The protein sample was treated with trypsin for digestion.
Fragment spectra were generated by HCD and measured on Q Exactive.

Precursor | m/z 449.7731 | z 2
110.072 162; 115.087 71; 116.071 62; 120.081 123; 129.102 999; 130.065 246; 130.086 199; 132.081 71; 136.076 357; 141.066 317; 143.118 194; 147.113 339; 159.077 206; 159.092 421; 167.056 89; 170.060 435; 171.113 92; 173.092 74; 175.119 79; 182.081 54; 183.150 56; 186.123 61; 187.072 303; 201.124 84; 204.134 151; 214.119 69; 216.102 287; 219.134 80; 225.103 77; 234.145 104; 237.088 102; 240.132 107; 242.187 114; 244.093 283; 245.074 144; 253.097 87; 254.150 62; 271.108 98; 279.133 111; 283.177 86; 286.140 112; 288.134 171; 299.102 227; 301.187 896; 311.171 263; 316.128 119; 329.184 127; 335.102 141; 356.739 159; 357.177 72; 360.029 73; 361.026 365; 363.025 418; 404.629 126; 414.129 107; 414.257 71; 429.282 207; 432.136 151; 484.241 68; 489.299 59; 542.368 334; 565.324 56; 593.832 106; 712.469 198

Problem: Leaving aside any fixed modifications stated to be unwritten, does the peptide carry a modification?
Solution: No, none to report.

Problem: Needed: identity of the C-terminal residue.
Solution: K = lysine.

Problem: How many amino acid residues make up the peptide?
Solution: 9 amino acid residues.

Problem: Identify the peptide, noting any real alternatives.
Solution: ADGLLKPGK [99%]

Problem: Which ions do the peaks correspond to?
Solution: 147.11 -> y1, 204.13 -> y2, 301.19 -> y3, 429.28 -> y4, 542.37 -> y5, 712.47 -> y7, 356.74 -> y7++, 414.26 -> y8++, 187.07 -> b2, 244.09 -> b3, 357.18 -> b4, 129.10 -> y1-H2O, 130.09 -> y1-NH3, 186.12 -> y2-H2O, 283.18 -> y3-H2O, 159.08 -> a2, 329.18 -> a4, 286.14 -> internal-DGL

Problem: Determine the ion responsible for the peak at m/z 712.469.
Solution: The signal at m/z 712.469 is annotated y7: the last 7 residues (GLLKPGK), charge 1+.

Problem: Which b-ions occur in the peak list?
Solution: b2, b3 and b4.

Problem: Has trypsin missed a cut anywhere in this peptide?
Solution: Missed cleavages: none.